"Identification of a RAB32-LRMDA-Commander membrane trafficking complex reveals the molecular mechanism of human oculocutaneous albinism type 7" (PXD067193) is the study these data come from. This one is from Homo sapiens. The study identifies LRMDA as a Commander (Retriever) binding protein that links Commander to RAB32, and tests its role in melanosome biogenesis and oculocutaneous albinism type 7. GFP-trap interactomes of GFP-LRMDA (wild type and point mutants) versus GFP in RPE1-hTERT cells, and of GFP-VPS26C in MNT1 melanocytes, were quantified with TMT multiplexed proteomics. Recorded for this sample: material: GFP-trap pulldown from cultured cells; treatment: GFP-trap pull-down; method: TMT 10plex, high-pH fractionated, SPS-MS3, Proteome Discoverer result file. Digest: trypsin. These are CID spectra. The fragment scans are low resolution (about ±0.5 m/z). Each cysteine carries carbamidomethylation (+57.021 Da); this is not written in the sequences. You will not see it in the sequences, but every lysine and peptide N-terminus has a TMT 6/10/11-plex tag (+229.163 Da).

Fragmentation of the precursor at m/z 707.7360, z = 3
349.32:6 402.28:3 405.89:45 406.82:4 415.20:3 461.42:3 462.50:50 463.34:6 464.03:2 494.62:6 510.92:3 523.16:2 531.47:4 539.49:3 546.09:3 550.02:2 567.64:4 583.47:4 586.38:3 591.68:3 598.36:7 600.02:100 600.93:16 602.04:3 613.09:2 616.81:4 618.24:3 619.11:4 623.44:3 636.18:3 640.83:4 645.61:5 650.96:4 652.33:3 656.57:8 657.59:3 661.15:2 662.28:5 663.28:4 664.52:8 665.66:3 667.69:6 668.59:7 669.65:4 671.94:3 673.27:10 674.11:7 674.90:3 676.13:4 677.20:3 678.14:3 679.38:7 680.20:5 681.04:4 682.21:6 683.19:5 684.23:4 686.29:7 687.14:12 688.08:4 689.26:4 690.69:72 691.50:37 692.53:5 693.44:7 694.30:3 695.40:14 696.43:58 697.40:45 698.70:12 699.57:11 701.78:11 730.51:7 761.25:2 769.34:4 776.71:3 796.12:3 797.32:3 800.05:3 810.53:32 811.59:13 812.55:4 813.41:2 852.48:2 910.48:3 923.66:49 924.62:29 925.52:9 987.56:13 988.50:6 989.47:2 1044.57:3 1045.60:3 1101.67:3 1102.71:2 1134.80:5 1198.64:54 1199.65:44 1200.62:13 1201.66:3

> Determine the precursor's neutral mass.
2120.186 Da [(m/z − 1.00728) × 3].

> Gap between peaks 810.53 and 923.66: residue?
The step is 113.13; leucine or isoleucine (L/I) has residue mass 113.08 and matches it.

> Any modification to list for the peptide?
None.

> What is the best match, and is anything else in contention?
SLPAVLLPGGPEVMELNR
Confidence: firm, 99%
Alternative assignments: none close

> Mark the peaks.
405.89: b6++
462.50: b7++
598.36: b4
600.02: y11++
656.57: y12++
662.28: y5
701.78: prec-H2O+++
810.53: b6
811.59: b6 13C
923.66: b7
924.62: b7 13C
987.56: y8
988.50: y8 13C
1044.57: y9
1101.67: y10
1102.71: y10 13C
1134.80: b10
1198.64: y11
1199.65: y11 13C

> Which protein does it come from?
Rho guanine nucleotide exchange factor 28 (ARHGEF28, Q8N1W1), residues 1538 to 1555.

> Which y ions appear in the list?
y5, y8, y9, y10, y11 and y12.